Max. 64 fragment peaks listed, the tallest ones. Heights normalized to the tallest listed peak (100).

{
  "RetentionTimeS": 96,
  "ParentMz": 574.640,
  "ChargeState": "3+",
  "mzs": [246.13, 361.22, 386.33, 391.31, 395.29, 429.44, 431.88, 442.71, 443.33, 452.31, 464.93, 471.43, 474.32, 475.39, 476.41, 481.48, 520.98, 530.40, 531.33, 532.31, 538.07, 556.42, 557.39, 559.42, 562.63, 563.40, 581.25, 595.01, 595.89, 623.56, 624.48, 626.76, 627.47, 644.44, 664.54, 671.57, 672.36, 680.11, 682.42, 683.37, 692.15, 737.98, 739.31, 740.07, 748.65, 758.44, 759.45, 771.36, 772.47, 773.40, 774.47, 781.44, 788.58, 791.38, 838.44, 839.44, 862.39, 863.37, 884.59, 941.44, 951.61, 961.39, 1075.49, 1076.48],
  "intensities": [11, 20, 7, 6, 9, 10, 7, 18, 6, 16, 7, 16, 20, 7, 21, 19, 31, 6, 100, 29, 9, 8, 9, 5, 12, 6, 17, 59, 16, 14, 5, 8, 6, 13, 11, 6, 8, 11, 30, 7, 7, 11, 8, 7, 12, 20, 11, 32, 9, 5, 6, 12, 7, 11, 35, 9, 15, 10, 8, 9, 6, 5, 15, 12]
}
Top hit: (ac)-ALLNSMVIGVTEGFTK
Match confidence: about even
Close rivals: none
Measured neutral mass: 1720.898 Da
Assigned peaks:
mz,ion
395.29,y3 +FTK
452.31,y4 +G
581.25,y5 +E
682.42,y6 +T
781.44,y7 +V
391.31,y7^2+
838.44,y8 +G
951.61,y9 +I
476.41,y9^2+
692.15,y13^2+
748.65,y14^2+ +L
672.36,b6
771.36,b7 +V
884.59,b8 +I
442.71,b8^2+
941.44,b9 +G
471.43,b9^2+
520.98,b10^2+ +V
664.54,b13^2+ +TEG
737.98,b14^2+ +F
788.58,b15^2+ +T
683.37,y6 isotope
772.47,b7 isotope
839.44,y8 isotope

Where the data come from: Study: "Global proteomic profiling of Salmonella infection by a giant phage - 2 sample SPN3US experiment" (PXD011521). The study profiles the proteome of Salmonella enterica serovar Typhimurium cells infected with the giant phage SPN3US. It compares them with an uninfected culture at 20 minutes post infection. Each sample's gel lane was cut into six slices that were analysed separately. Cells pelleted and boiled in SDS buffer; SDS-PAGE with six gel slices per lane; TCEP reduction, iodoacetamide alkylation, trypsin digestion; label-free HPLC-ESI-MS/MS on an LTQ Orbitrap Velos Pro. Protein cleavage by trypsin. MS instrument: LTQ Orbitrap Velos. Low-resolution MS/MS; allow 0.5 m/z on fragment masses.